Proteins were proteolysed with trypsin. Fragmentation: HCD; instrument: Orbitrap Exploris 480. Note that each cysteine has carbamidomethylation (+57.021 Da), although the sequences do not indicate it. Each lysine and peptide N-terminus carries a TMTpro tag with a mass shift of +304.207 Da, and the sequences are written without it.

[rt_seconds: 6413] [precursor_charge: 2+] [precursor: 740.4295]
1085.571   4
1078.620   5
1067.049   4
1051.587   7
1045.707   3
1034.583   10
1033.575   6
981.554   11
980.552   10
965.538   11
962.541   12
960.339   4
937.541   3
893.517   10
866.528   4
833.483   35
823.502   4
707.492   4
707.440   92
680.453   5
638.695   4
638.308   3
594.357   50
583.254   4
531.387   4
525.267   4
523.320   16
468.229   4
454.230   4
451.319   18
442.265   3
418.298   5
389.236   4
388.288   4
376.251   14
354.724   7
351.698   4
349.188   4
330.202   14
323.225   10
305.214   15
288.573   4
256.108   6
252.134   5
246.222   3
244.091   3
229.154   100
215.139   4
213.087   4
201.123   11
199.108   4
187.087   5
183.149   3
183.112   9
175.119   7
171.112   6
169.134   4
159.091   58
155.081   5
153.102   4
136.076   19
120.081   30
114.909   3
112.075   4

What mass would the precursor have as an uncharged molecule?
Mass (neutral) 1478.844 Da, computed as (m/z − 1.00728) × 2.

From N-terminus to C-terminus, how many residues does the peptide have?
Length: 11 residues.

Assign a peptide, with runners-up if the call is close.
AFALWSAVTPL
Match confidence: 99%
Close rivals: none

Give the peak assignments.
120.081 (imm(F)); 159.091 (imm(W)); 171.112 (int. AV); 183.112 (int. VT-H2O); 199.108 (int. TP); 201.123 (int. VT); 229.154 (y2); 305.214 (whole tag); 330.202 (y3); 376.251 (b1); 523.320 (b2); 594.357 (b3); 707.440 (b4); 893.517 (b5); 962.541 (b6-H2O); 980.552 (b6); 981.554 (b6 13C); 1033.575 (b7-H2O); 1051.587 (b7)

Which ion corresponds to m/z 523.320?
mz=523.320; ion=b2; description=the first 2 residues (AF), charge 1+

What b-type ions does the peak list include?
b1, b2, b3, b4, b5, b6 and b7.

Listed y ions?
y2 and y3.